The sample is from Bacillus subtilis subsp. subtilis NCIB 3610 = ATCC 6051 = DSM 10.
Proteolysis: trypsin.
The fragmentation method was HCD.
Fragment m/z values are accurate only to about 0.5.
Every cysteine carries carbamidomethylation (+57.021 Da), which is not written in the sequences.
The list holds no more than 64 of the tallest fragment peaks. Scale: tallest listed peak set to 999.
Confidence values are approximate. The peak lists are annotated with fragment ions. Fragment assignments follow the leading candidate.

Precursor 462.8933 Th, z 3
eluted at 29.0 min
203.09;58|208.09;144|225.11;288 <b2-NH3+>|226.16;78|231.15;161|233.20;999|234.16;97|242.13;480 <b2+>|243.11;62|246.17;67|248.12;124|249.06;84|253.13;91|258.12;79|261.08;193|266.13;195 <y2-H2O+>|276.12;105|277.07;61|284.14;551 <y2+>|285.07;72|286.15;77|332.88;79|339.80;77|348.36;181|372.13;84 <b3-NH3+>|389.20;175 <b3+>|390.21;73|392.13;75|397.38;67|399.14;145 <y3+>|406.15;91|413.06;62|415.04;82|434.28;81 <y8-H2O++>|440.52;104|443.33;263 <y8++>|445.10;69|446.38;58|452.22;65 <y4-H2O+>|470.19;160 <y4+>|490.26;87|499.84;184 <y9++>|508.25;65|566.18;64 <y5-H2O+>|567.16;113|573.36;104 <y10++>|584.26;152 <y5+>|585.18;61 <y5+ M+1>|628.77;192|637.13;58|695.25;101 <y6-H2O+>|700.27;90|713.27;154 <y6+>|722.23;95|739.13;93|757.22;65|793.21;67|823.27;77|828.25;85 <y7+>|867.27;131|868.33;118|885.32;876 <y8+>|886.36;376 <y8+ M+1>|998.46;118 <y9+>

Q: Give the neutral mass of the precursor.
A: 1385.658 Da, the result of (m/z minus 1.00728) times 3.

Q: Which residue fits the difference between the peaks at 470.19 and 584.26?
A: The gap amounts to 114.07; the matching residue is asparagine (N) at residue mass 114.04.

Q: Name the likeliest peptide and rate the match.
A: LQFIGDENADHK
Reliability: 0.99

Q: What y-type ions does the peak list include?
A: y2, y3, y4, y5, y6, y7, y8, y9 and y10.

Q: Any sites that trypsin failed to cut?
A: Missed sites: 0.